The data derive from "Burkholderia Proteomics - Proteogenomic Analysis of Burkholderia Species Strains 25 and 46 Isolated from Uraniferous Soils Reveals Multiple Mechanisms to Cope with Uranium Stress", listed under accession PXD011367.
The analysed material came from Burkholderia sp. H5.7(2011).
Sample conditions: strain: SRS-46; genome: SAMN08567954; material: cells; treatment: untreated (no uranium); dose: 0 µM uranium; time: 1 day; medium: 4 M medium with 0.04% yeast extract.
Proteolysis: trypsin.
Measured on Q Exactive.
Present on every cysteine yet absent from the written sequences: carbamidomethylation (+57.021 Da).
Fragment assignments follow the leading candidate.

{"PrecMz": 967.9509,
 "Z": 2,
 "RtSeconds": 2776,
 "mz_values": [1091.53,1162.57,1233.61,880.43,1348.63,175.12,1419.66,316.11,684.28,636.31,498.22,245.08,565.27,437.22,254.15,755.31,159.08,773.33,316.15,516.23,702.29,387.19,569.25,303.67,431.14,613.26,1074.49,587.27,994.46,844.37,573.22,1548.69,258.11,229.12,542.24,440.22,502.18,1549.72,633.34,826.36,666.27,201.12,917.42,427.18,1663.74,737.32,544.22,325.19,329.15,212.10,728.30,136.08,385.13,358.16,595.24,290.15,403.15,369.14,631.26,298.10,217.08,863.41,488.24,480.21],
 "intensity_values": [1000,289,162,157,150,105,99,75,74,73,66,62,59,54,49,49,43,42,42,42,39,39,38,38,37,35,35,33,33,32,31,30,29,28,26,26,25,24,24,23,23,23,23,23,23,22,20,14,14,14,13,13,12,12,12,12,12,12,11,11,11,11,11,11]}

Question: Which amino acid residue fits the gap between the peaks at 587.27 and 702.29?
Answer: Spacing 115.02 -> aspartate (D), residue mass 115.03.

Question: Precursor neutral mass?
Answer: 1933.887 Da, where the mass equals 2 times (m/z − 1.00728).

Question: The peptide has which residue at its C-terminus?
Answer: R (arginine).

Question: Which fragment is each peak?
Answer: 175.12 (y1) | 290.15 (y2) | 437.22 (y3) | 565.27 (y4) | 636.31 (y5) | 880.43 (y7) | 994.46 (y8) | 1091.53 (y9) | 1162.57 (y10) | 1233.61 (y11) | 1348.63 (y12) | 1419.66 (y13) | 1663.74 (y15) | 159.08 (b2) | 387.19 (b4) | 516.23 (b5) | 587.27 (b6) | 702.29 (b7) | 773.33 (b8) | 844.37 (b9) | 863.41 (y7-17) | 1074.49 (y9-17) | 254.15 (b3-18) | 498.22 (b5-18) | 569.25 (b6-18) | 684.28 (b7-18) | 755.31 (b8-18) | 826.36 (b9-18) | 488.24 (a5) | 201.12 (SL internal) | 212.10 (PN internal) | 217.08 (DE-28 internal) | 229.12 (LD internal) | 245.08 (DE internal) | 258.11 (ADA internal) | 298.10 (DEA-18 internal) | 316.11 (DEA internal) | 316.15 (SLD internal) | 329.15 (ADAA internal) | 358.16 (LDE internal) | 431.14 (DEAD internal)

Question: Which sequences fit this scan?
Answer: ASLDEADAAPNPFAQFDR 99%

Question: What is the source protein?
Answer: Pyridoxine/pyridoxamine 5'-phosphate oxidase (pdxH, A0AB74D7E3, Burkholderia ubonensis), residues 14 to 31.

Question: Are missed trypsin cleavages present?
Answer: No site was missed.

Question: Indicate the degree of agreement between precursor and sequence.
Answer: Theoretical m/z = 967.9476, thus error = +3.4 ppm.